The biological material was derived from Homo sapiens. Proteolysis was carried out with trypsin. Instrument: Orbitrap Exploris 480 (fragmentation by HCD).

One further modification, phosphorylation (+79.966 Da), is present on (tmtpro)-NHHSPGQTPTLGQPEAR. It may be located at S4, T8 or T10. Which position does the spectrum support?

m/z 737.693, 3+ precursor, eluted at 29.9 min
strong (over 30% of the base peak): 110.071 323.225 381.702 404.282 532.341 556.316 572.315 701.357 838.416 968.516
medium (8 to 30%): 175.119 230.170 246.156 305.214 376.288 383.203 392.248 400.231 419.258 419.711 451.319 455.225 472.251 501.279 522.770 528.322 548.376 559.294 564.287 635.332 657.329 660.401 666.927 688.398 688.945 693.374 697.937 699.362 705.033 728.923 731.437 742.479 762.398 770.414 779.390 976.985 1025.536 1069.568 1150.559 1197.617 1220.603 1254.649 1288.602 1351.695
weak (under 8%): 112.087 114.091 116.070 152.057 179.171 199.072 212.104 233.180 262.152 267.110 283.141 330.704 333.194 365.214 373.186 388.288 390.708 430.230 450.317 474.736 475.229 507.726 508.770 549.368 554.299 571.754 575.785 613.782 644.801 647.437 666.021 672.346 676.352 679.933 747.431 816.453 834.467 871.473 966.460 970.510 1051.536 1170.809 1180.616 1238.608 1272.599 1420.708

site: S4 | peptide: (tmtpro)-NHHS(ph)PGQTPTLGQPEAR. A fit to y10 at 1069.568, y11 at 1197.617 and y13 at 1351.695 is obtained with S4 and not with T8. A fit to y9 at 968.516, y10 at 1069.568 and y13 at 1351.695 is obtained with S4 and not with T10.

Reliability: firm
Peak labels: 110.071 [imm(H)], 112.087 [imm(R-NH3)], 175.119 [y1], 246.156 [y2], 283.141 [internal-PGQ], 305.214 [intact tag], 381.702 [b4-H3PO4++], 419.258 [b1], 430.230 [b5-H3PO4++], 455.225 [y4-NH3], 472.251 [y4], 507.726 [b6++], 522.770 [b7-H3PO4++], 528.322 [a2], 556.316 [b2], 571.754 [b7++], 657.329 [y6], 672.346 [b10-H3PO4++], 676.352 [y13++], 693.374 [b3], 705.033 [precursor-H3PO4+++], 762.398 [b4-H3PO4], 770.414 [y7], 779.390 [y15-H3PO4++], 968.516 [y9], 1069.568 [y10], 1197.617 [y11], 1254.649 [y12], 1351.695 [y13], 1420.708 [y14-H3PO4]